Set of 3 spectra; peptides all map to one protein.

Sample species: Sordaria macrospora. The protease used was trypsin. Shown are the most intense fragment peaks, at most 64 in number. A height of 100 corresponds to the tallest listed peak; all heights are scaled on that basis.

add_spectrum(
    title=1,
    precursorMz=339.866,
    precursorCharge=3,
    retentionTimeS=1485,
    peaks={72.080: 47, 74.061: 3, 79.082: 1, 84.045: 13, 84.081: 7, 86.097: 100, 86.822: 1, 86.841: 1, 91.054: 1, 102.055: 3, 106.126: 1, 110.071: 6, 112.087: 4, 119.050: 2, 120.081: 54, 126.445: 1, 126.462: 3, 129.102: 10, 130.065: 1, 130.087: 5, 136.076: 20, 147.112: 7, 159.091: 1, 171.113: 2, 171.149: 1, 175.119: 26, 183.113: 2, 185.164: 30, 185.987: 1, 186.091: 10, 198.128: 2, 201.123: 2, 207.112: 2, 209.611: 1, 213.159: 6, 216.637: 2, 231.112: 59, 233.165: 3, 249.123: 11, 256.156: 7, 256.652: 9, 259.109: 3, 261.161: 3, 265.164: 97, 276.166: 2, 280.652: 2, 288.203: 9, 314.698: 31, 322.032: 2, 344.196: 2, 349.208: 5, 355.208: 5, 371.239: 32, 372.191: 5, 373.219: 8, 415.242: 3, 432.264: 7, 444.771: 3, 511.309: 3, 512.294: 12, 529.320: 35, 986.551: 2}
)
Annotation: 175.119 [y1 +R], 432.264 [y3 +TR], 216.637 [y3++], 529.320 [y4 +P], 265.164 [y4++], 314.698 [y5++ +V], 371.239 [y6++ +L], 444.771 [y7++ +F], 415.242 [y3-NH3], 511.309 [y4-H2O], 512.294 [y4-NH3], 256.156 [y4-H2O++], 256.652 [y4-NH3++], 259.109 [b2-H2O], 372.191 [b3-H2O], 102.055 [a1], 249.123 [a2], 185.164 [int(LV-CO)], 213.159 [int(LV)], 233.165 [int(FL-CO)], 261.161 [int(FL)], 355.208 [int(PTR)], 72.080 [immonium V], 74.061 [immonium T], 84.045 [immonium E-H2O], 86.097 [immonium L/I], 112.087 [immonium R-NH3], 120.081 [immonium F]
Sequences that fit:
- EFLVPTRR: 99%

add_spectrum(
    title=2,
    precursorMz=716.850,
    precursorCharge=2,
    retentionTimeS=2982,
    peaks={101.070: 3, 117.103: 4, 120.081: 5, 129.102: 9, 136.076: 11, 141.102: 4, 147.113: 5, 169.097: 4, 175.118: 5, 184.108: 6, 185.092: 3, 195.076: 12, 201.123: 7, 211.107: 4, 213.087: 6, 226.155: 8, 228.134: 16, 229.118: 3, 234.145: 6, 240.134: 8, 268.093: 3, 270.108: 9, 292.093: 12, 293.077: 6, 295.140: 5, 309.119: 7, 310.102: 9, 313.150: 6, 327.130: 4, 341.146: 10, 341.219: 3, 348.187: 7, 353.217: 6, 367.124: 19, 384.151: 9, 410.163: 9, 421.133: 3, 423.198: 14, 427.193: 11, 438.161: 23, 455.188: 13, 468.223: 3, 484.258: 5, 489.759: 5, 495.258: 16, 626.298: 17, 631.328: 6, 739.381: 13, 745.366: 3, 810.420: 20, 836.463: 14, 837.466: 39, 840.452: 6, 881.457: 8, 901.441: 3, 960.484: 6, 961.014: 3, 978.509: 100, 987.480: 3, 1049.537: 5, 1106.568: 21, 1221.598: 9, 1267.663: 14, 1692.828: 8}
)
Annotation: 147.113 [y1 +K], 234.145 [y2 +S], 348.187 [y3 +N], 495.258 [y4 +F], 626.298 [y5 +M], 739.381 [y6 +L], 810.420 [y7 +A], 881.457 [y8 +A], 978.509 [y9 +P], 489.759 [y9++], 1049.537 [y10 +A], 1106.568 [y11 +G], 1221.598 [y12 +D], 327.130 [b3 +NPD], 384.151 [b4 +G], 455.188 [b5 +A], 129.102 [y1-H2O], 195.076 [b2-NH3], 309.119 [b3-H2O], 310.102 [b3-NH3], 367.124 [b4-NH3], 438.161 [b5-NH3], 184.108 [a2], 427.193 [a5], 141.102 [int(AP-CO)], 169.097 [int(AP)], 185.092 [int(PD-CO)], 213.087 [int(PD)], 240.134 [int(APA)], 270.108 [int(PDG)], 341.146 [int(PDGA)], 353.217 [int(PAAL)], 484.258 [int(PAALM)], 631.328 [int(PAALMF)], 120.081 [immonium F]
Sequences that fit:
- NPDGAPAALMFNSK: 99%

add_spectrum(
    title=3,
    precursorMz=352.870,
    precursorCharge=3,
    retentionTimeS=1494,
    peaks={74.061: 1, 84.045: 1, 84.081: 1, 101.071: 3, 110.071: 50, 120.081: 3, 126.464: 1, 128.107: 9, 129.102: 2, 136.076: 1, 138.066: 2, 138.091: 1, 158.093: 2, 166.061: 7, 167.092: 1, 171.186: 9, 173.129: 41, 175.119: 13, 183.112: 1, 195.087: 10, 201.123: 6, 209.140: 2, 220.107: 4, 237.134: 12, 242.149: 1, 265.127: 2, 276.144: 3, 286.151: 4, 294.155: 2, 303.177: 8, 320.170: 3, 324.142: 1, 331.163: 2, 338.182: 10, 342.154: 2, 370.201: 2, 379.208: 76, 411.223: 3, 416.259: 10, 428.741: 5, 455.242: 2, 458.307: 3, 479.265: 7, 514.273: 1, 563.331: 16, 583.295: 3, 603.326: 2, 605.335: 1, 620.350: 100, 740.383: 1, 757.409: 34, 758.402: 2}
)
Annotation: 175.119 [y1 +R], 303.177 [y2 +Q], 416.259 [y3 +L], 563.331 [y4 +F], 620.350 [y5 +G], 757.409 [y6 +H], 379.208 [y6++], 428.741 [y7++ +V], 479.265 [y8++ +T], 201.123 [b2 +VT], 158.093 [y1-NH3], 286.151 [y2-NH3], 603.326 [y5-NH3], 740.383 [y6-NH3], 183.112 [b2-H2O], 173.129 [a2], 167.092 [int(HG-CO)], 195.087 [int(HG)], 209.140 [int(VH-CO)], 237.134 [int(VH)], 242.149 [int(LQ)], 294.155 [int(VHG)], 320.170 [int(TVH-H2O)], 338.182 [int(TVH)], 342.154 [int(HGF)], 455.242 [int(HGFL)], 74.061 [immonium T], 84.045 [immonium Q-NH3], 101.071 [immonium Q], 110.071 [immonium H], 120.081 [immonium F]
Sequences that fit:
- VTVHGFLQR: 99%

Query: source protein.
Aminoacyl-transfer RNA synthetases class-II family profile domain-containing protein (SMACR_05778, A0A8S8ZHG0).

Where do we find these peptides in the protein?
VTVHGFLQR (18-26), EFLVPTRR (171-178), NPDGAPAALMFNSK (380-393).

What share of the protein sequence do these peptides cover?
Covered residues: 31/644 (5%).